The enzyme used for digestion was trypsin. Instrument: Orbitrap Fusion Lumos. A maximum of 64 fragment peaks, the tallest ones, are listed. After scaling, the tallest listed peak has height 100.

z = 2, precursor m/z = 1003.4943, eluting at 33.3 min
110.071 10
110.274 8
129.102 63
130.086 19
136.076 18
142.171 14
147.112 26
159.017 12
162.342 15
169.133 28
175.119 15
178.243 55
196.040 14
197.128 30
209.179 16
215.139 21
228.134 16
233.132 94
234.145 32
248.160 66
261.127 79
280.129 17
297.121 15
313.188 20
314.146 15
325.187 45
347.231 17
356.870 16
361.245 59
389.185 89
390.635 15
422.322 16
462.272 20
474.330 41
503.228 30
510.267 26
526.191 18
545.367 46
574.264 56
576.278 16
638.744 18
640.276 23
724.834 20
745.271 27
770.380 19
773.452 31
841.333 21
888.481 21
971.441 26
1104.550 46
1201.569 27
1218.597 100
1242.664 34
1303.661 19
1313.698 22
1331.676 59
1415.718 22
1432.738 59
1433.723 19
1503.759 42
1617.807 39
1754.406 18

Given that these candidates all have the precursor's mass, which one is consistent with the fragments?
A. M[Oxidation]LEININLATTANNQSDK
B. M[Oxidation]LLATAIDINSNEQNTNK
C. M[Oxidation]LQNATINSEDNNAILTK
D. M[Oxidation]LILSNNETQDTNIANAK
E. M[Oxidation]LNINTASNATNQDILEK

C, namely M[Oxidation]LQNATINSEDNNAILTK. Matched fragment ions of the b and y series: 4 for A, 2 for B, 17 for C, 2 for D and 3 for E.

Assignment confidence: 99%
Ion assignments:
  129.102 y1-H2O
  130.086 y1-NH3
  147.112 y1
  197.128 b2-CH4SO
  215.139 internal TI
  228.134 internal IN
  233.132 a2
  248.160 y2
  261.127 b2
  314.146 internal QNA
  325.187 b3-CH4SO
  361.245 y3
  389.185 b3
  474.330 y4
  503.228 b4
  510.267 b5-CH4SO
  545.367 y5
  574.264 b5
  770.380 b7-H2O
  773.452 y7
  888.481 y8
  1104.550 y10
  1201.569 y11-NH3
  1218.597 y11
  1331.676 y12
  1415.718 y13-NH3
  1432.738 y13
  1503.759 y14
  1617.807 y15